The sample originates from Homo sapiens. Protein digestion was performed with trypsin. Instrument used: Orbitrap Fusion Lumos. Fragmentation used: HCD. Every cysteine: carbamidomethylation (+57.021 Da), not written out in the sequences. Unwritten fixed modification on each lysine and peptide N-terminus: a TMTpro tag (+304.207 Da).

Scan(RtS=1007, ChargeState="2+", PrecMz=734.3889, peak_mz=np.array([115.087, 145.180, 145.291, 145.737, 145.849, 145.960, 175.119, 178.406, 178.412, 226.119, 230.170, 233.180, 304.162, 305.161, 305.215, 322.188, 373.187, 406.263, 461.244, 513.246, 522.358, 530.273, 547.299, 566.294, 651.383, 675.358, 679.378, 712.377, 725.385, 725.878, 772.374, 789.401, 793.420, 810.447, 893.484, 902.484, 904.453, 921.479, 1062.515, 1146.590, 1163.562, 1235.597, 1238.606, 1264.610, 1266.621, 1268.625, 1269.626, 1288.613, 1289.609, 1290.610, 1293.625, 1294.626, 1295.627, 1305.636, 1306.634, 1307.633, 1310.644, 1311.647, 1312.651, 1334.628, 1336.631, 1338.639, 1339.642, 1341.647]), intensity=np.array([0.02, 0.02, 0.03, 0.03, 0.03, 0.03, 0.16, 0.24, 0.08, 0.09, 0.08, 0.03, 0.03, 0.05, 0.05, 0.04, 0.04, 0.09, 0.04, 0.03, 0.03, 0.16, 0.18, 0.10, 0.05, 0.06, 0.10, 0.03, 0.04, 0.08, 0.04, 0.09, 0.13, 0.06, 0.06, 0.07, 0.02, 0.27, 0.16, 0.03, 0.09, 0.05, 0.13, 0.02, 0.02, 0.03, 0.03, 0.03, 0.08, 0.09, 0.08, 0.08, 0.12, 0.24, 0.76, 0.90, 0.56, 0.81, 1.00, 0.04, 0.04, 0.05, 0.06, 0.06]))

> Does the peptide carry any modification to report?
No reportable modification.

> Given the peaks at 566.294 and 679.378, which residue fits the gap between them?
Gap 113.084: leucine or isoleucine (L/I), residue mass 113.084.

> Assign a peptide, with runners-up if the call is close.
TCINQPQFR (confidence 99%)

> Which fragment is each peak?
y1 175.119
y2 322.188
y4 547.299
y5 675.358
y6 789.401
y7 902.484
y8 1062.515
b1 406.263
b2 566.294
b3 679.378
b4 793.420
b5 921.479
b7 1146.590
y2-NH3 305.161
y4-NH3 530.273
y6-NH3 772.374
b5-NH3 904.453
a3 651.383
a5 893.484
precursor-H2O++ 725.385
precursor-NH3++ 725.878
int. PQF 373.187
whole tag 305.215

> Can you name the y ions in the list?
y1, y2, y4, y5, y6, y7 and y8.

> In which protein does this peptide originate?
Elongation factor 1-gamma (EEF1G, P26641), residues 193 to 201.

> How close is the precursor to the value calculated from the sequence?
By calculation the m/z is 734.3885, which means an error of +0.5 ppm.

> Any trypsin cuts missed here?
No missed sites.